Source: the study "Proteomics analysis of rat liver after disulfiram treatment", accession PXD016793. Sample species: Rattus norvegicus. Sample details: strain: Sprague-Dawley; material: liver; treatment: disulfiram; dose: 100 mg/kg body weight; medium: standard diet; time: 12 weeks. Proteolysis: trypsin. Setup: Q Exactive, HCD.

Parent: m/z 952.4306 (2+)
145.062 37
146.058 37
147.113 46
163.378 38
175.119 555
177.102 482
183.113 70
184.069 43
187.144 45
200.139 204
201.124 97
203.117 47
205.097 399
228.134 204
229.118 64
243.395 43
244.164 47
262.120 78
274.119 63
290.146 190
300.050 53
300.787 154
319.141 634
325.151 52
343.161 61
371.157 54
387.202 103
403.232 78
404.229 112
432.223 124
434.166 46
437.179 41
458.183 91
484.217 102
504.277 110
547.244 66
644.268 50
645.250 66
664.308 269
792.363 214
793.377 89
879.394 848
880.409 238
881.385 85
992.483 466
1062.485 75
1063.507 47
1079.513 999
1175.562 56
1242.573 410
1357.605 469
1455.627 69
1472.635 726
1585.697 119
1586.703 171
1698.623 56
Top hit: GFNLDDYSLSQC[Carbamidomethyl]TLDR (0.99)
Mods: carbamidomethylation on C12; Molecular formula: C80H122N22O30S; Theoretical neutral mass: 1902.8418 Da; Bonds covered: 14 of 15; Neutral mass: 1902.847 Da
Assignments: 175.119 = y1 +R, 290.146 = y2 +D, 403.232 = y3 +L, 504.277 = y4 +T, 664.308 = y5 +C[Carbamidomethyl], 792.363 = y6 +Q, 879.394 = y7 +S, 992.483 = y8 +L, 1079.513 = y9 +S, 1242.573 = y10 +Y, 1357.605 = y11 +D, 1472.635 = y12 +D, 1585.697 = y13 +L, 205.097 = b2 +GF, 319.141 = b3 +N, 432.223 = b4 +L, 547.244 = b5 +D, 1062.485 = y9-NH3, 644.268 = b6-H2O, 645.250 = b6-NH3, 177.102 = a2, 404.229 = a4, 183.113 = int SL-H2O, 200.139 = int NL-CO, 201.124 = int SL, 228.134 = int NL, 229.118 = int LD, 262.120 = int FN, 343.161 = int NLD, 1586.703 = y13+i